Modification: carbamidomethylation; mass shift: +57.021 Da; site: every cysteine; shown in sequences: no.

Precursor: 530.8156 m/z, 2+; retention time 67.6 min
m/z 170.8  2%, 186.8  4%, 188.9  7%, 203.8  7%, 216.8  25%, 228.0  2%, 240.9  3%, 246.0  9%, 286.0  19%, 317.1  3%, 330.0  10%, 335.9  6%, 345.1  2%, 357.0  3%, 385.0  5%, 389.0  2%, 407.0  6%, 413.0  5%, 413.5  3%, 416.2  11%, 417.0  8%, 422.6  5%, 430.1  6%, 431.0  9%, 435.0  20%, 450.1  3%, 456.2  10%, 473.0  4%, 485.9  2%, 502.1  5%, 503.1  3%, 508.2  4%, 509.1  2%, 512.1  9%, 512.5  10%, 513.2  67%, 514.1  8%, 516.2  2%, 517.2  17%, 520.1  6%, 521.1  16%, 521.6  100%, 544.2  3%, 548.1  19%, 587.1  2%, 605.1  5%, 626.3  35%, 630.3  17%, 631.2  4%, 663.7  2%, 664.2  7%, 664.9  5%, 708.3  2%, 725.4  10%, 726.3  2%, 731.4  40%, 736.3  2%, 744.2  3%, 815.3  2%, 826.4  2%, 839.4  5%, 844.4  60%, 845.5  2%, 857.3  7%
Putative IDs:
1. SELTLSLIGK 99%
Modifications: none
Molecular formula: C47H85N11O16
Backbone bonds with an ion: 7 of 9
Neutral mass: 1059.617 Da
Residues the ladder does not order: S1-E2, G9-K10
Matched peaks:
m/z 170.8  2% = ?, 186.8  4% = ?, 188.9  7% = a2, 203.8  7% = y2, 216.8  25% = b2, 228.0  2% = ?, 240.9  3% = ?, 246.0  9% = ?, 286.0  19% = ?, 317.1  3% = y3, 330.0  10% = b3, 335.9  6% = ?, 345.1  2% = ?, 357.0  3% = ?, 385.0  5% = ?, 389.0  2% = ?, 407.0  6% = ?, 413.0  5% = b4-H2O, 413.5  3% = ?, 416.2  11% = ?, 417.0  8% = ?, 422.6  5% = y8 2+, 430.1  6% = y4, 431.0  9% = b4, 435.0  20% = ?, 450.1  3% = ?, 456.2  10% = ?, 473.0  4% = ?, 485.9  2% = ?, 502.1  5% = ?, 503.1  3% = ?, 508.2  4% = ?, 509.1  2% = ?, 512.1  9% = ?, 512.5  10% = ?, 513.2  67% = ?, 514.1  8% = ?, 516.2  2% = a5, 517.2  17% = y5, 520.1  6% = ?, 521.1  16% = ?, 521.6  100% = precursor-H2O 2+, 544.2  3% = b5, 548.1  19% = ?, 587.1  2% = ?, 605.1  5% = ?, 626.3  35% = ?, 630.3  17% = y6, 631.2  4% = b6, 663.7  2% = ?, 664.2  7% = ?, 664.9  5% = ?, 708.3  2% = ?, 725.4  10% = ?, 726.3  2% = ?, 731.4  40% = y7, 736.3  2% = ?, 744.2  3% = b7, 815.3  2% = ?, 826.4  2% = y8-H2O, 839.4  5% = b8-H2O, 844.4  60% = y8, 845.5  2% = y8 iso1, 857.3  7% = b8

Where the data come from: In terms of species, the sample is from Rhizobium cf. leguminosarum. Conditions of this sample: material: whole cell lysate; treatment: sulfoquinovose. Digestion enzyme: trypsin. Setup: LTQ Orbitrap Elite, CID. Fragment masses are of low resolution, good to about 0.5 m/z.